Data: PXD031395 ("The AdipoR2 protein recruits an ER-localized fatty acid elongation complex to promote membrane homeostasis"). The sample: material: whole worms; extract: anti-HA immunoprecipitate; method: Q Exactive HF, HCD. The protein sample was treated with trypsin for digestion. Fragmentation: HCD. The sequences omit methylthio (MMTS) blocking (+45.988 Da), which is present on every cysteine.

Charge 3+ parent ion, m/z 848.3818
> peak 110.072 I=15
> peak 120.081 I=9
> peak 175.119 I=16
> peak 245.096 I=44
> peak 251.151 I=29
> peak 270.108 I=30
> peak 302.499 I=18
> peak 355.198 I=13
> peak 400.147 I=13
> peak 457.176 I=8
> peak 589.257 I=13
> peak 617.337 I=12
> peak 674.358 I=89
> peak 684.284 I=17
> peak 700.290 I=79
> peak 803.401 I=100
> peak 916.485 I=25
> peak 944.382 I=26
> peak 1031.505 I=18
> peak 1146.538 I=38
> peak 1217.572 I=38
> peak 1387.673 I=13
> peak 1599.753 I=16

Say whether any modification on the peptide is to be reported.
Yes, as follows: oxidation on M8.

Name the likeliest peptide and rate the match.
LHCTAQPM[Oxidation]PDGLADDIEGGTVNAR (prob. 0.99)

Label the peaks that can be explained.
110.07 → immonium H
175.12 → y1
245.10 → int. PM[Oxidation]
251.15 → b2
270.11 → int. PDG
400.15 → b3
457.18 → int. PM[Oxidation]PD
617.34 → y6
674.36 → y7
700.29 → b6
803.40 → y8
916.49 → y9
944.38 → b8
1031.51 → y10
1146.54 → y11
1217.57 → y12
1387.67 → y14
1599.75 → y16

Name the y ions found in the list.
y1, y6, y7, y8, y9, y10, y11, y12, y14 and y16.

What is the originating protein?
Elongation factor 2 (eef-2, P29691, Caenorhabditis elegans), residues 596 to 619.